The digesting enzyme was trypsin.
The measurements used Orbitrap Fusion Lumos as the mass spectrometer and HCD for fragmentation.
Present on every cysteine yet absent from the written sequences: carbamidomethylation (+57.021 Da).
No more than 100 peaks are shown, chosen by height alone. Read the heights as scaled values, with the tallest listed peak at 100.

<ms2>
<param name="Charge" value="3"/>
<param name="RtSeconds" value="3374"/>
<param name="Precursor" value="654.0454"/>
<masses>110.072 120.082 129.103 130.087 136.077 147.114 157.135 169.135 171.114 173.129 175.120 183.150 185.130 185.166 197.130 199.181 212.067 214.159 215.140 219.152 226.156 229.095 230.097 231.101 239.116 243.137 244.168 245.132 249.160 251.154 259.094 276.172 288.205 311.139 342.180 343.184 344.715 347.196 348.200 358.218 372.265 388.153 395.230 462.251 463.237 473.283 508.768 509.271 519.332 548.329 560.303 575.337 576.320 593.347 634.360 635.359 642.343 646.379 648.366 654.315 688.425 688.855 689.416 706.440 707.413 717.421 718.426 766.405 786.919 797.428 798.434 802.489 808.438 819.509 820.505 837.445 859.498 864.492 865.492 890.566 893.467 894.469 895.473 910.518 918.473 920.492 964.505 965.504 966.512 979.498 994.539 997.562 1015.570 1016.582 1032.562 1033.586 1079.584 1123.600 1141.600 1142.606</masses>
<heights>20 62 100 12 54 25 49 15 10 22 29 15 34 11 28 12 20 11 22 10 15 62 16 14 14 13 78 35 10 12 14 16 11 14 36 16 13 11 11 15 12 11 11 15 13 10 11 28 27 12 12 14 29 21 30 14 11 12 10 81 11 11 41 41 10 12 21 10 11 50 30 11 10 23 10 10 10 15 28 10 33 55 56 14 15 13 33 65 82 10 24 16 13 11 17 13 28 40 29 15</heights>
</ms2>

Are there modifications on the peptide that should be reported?
The answer is no.

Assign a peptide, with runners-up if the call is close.
QLTHLLIGSSLYDFKPK
Confidence in the match: 90%

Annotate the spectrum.
| m/z | ion |
|---|---|
| 110.07 | imm(H) |
| 120.08 | imm(F) |
| 129.10 | y(1)-H2O |
| 130.09 | y(1)-NH3 |
| 136.08 | imm(Y) |
| 147.11 | y(1) |
| 214.16 | a(2) |
| 226.16 | y(2)-H2O |
| 244.17 | y(2) |
| 344.72 | b(6)-H2O++ |
| 372.27 | y(3) |
| 462.25 | b(4)-H2O |
| 463.24 | b(4)-NH3 |
| 473.28 | b(9)-H2O++ |
| 519.33 | y(4) |
| 575.34 | b(5)-H2O |
| 576.32 | b(5)-NH3 |
| 593.35 | b(5) |
| 634.36 | y(5) |
| 635.36 | y(5) M+1 |
| 648.37 | p-NH3+++ |
| 688.43 | b(6)-H2O |
| 689.42 | b(6)-NH3 |
| 706.44 | b(6) |
| 797.43 | y(6) |
| 798.43 | y(6) M+1 |
| 802.49 | b(7)-NH3 |
| 819.51 | b(7) |
| 859.50 | b(8)-NH3 |
| 910.52 | y(7) |
| 997.56 | y(8) |
| 1033.59 | b(10)-NH3 |
| 1123.60 | y(10)-H2O |
| 1141.60 | y(10) |
| 1142.61 | y(10) M+1 |